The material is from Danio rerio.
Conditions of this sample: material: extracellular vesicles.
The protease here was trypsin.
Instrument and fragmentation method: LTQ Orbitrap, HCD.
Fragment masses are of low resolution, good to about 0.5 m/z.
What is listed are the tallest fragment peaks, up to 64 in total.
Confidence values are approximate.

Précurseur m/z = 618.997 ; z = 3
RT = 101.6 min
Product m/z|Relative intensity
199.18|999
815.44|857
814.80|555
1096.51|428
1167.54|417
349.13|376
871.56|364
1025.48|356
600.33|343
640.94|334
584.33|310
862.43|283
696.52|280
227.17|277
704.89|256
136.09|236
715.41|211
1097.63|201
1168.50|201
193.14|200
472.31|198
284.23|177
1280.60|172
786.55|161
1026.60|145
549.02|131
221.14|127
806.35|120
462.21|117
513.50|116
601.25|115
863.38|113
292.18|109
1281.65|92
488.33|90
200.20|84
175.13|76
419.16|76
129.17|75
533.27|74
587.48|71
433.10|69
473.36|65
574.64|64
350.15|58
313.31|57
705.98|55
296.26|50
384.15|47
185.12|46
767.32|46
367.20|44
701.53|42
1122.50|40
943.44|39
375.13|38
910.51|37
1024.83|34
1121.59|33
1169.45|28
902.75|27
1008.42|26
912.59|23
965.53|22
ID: LLGYQLAAYFDKPT(+27.99)AR (prob. 0.85)
Molecular formula: C87H131N21O24
Share of listed intensity explained: 70%
Bonds covered: 14 of 15
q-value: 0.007
Identified fragments: 136.09 = imm(Y); 175.13 = y1; 199.18 = a2; 227.17 = b2; 284.23 = b3; 375.13 = y3; 472.31 = y4; 473.36 = y4+i; 488.33 = b9-H2O(2+); 513.50 = y8(2+); 549.02 = y9(2+); 584.33 = y10(2+); 600.33 = y5; 601.25 = y5+i; 640.94 = y11(2+); 704.89 = y12(2+); 715.41 = y6; 786.55 = y13(2+); 806.35 = y14-NH3(2+) or y14-H2O(2+); 814.80 = y14(2+); 862.43 = y7; 863.38 = y7+i; 871.56 = y15(2+); 1008.42 = y8-NH3; 1025.48 = y8; 1026.60 = y8+i; 1096.51 = y9; 1097.63 = y9+i; 1122.50 = b10-H2O; 1167.54 = y10; 1168.50 = y10+i; 1280.60 = y11; 1281.65 = y11+i